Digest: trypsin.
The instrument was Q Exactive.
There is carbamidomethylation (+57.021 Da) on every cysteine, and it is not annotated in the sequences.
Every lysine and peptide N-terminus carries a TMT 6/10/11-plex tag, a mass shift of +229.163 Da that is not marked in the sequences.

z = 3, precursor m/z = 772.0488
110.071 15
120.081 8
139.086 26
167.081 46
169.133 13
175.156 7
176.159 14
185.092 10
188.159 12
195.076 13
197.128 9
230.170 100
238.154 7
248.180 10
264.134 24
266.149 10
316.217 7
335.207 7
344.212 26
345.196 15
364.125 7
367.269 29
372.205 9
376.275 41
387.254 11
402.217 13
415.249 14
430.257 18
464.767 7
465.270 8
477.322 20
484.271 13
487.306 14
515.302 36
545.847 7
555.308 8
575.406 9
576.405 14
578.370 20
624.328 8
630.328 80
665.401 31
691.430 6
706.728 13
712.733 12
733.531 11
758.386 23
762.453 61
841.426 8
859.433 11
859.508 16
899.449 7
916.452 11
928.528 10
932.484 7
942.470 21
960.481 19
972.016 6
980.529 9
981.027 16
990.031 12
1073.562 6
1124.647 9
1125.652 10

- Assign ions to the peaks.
  376.275 = y1 +K, 733.531 = y2 +K, 367.269 = y2^2, 545.847 = y5^2 +LED, 344.212 = b1 +N, 415.249 = b2 +A, 484.271 = b3-H3PO4, 555.308 = b4-H3PO4, 316.217 = a1, 387.254 = a2, 120.081 = Imm-F, 230.170 = tag ion

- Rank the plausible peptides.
  NAS[Phospho]AS[Phospho]FQELEDKK (firm)

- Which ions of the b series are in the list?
  b1 and b2.